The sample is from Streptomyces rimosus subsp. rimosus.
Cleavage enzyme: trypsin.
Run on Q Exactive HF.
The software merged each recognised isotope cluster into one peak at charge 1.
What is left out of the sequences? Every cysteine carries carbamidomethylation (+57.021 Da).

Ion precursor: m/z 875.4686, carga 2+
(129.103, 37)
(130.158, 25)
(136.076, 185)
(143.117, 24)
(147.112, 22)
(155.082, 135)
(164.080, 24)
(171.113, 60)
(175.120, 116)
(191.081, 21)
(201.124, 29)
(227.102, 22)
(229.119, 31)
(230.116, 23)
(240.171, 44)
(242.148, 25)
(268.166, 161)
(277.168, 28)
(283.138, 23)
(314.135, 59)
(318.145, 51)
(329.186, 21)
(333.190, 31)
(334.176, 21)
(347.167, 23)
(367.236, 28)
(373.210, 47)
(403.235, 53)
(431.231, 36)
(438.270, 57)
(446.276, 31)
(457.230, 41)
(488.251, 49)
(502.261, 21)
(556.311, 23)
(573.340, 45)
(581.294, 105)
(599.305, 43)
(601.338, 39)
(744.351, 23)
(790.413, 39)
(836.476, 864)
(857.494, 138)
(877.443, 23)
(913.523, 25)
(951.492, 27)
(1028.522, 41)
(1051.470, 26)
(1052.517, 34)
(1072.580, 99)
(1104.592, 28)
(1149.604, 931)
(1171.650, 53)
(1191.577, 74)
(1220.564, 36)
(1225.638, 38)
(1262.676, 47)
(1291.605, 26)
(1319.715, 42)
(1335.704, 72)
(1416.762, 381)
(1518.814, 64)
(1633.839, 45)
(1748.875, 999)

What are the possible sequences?
- VAYPGLPTDPGHVIASR | 0.99

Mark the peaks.
175.12 y1 +R; 333.19 y3 +AS; 446.28 y4 +I; 836.48 y8; 951.49 y9 +D; 1149.60 y11 +PT; 1262.68 y12 +L; 1319.72 y13 +G; 1416.76 y14 +P; 790.41 y15^2 +Y; 171.11 b2 +VA; 334.18 b3 +Y; 431.23 b4 +P; 488.25 b5 +G; 601.34 b6 +L; 1633.84 y16-NH3; 143.12 a2; 403.24 a4; 573.34 a6; 155.08 internal PG; 268.17 internal PGL; 314.14 internal PTD; 318.15 internal YPG; 581.29 internal PGLPTD; 136.08 imm Y

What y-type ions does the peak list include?
y1, y3, y4, y8, y9, y11, y12, y13, y14 and y15.

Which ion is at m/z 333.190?
m/z 333.190 is identified as y3, representing the last 3 residues (ASR), charge 1+.